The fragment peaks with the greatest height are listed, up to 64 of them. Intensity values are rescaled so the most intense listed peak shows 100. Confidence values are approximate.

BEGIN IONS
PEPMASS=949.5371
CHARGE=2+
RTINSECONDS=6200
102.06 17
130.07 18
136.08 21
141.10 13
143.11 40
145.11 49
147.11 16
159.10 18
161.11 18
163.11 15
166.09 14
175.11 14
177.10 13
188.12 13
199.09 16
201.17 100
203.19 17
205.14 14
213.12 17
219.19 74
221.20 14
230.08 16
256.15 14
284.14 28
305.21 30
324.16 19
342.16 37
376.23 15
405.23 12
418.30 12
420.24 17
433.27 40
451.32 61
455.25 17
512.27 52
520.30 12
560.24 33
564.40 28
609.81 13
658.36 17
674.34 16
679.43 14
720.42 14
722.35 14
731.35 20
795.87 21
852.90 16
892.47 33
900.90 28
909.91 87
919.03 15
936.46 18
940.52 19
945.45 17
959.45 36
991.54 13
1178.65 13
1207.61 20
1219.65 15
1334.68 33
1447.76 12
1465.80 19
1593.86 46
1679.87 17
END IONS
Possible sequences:
  (+304.21)-QSTVGDVLDDLK(+304.21): very high, 99%
Mass error: -1.1 ppm
Explained intensity: 23%
Neutral mass: 1897.060 Da
Fragment matches:
305.21,cleaved tag
433.27,b1
451.32,y1
520.30,b2
564.40,y2
679.43,y3
720.42,b4
892.47,b6
940.52,p-H2O^2
991.54,b7
1178.65,y8
1219.65,b9
1334.68,b10
1447.76,b11
1465.80,y11

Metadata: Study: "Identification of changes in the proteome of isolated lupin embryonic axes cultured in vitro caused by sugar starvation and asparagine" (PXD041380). Organisms in this study: Lupinus albus and Lupinus mutabilis. Experimental condition: material: embryonic axes; time: 96 h in vitro culture; medium: Heller medium. The digestion used trypsin. The data come from Q Exactive.